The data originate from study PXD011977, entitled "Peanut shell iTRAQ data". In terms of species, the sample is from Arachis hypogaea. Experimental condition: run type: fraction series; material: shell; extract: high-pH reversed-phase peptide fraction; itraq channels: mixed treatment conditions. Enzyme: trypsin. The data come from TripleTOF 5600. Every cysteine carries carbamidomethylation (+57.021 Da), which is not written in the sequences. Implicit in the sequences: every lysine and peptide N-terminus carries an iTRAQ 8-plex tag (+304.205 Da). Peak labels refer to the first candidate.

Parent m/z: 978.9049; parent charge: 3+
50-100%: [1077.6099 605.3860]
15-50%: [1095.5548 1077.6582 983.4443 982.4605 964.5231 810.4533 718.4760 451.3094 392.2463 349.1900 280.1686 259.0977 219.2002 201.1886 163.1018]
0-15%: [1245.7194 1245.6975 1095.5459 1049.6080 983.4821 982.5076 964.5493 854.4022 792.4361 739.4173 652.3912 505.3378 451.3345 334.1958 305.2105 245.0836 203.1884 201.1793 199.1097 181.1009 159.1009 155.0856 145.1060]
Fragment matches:
intact tag: 305.2105
b1: 392.2463
y1: 451.3094
b2: 505.3378
y3: 605.3860
b3: 652.3912
y4: 718.4760
b4: 739.4173
b5-H2O: 792.4361
b5: 810.4533
b7: 964.5493
b8: 1077.6099
b10: 1245.7194
Potential peptides:
1. SLFSAPGIPAPTVVSAASQMLPGK	90%
Mods: only the fixed ones; Elemental formula: C119[13C]14H220N32[15N]2O37S; Precursor mass error: +14.3 ppm; Matched intensity: 48%; Precursor neutral mass: 2933.693 Da